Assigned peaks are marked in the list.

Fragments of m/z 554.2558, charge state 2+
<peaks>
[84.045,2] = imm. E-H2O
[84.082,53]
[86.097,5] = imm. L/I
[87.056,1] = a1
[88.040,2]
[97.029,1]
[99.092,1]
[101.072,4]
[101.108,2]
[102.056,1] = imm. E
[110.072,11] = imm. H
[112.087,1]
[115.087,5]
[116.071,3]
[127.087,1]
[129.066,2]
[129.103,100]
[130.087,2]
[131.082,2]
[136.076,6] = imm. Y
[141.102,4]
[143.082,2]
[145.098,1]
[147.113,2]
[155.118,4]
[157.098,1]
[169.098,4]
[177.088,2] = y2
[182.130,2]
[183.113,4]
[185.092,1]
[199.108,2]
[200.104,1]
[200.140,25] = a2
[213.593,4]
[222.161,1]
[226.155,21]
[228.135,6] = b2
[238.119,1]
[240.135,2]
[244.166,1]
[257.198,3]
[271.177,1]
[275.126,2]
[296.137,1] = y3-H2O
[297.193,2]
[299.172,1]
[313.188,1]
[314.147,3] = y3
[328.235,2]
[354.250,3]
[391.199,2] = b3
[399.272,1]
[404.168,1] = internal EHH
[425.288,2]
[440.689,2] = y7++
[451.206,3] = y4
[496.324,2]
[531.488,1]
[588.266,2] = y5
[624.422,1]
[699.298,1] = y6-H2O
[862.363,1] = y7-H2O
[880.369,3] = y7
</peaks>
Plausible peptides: {"NLYEHHHSA": 0.99}
Formula: C48H66N16O15
Calculated monoisotopic mass: 1106.4894 Da
Precursor mass error: +6.9 ppm
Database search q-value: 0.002
Organism: Homo sapiens
Measured neutral mass: 1106.497 Da
Stretches of unproven order: N1-L2, S8-A9

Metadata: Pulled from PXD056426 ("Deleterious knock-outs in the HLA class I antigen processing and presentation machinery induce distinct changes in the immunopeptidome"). Sample source (organism): Homo sapiens. The sample: strain: HAP1; material: cultured cells; extract: HLA class I immunopeptides (W6/32 immunoprecipitation). Enzyme field: none; sample not digested. Acquisition: HCD on Q Exactive HF.